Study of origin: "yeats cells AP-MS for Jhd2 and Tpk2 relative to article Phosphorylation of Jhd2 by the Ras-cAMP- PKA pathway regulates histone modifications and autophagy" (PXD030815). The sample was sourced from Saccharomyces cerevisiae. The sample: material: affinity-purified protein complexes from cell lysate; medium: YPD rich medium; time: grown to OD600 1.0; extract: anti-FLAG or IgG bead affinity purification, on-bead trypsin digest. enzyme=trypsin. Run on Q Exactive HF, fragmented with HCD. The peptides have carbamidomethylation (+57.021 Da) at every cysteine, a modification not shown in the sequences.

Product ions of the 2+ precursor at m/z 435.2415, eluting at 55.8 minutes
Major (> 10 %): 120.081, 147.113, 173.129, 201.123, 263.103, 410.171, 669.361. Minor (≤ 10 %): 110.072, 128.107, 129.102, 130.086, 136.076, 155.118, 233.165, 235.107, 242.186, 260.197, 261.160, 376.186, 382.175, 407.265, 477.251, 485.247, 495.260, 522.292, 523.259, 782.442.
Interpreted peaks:
y1: 147.113
y2: 260.197
y3: 407.265
y4: 522.292
y5: 669.361
y6: 782.442
b2: 201.123
y1-H2O: 129.102
y1-NH3: 130.086
y2-H2O: 242.186
a2: 173.129
internal-LF-CO: 233.165
internal-FD-CO: 235.107
internal-LF: 261.160
internal-FD: 263.103
internal-LFD: 376.186
internal-FDF: 410.171
internal-LFDF: 523.259
Imm-F: 120.081
Match: SLFDFIK - 99%
Modifications: none
Molecular formula: C43H64N8O11
Monoisotopic mass: 868.4695 Da
Error: -1.2 ppm
Source protein: Protein disulfide-isomerase (PDI1, P17967)
Protein positions: 475-481
Measured neutral mass: 868.468 Da
Stretches of unproven order: none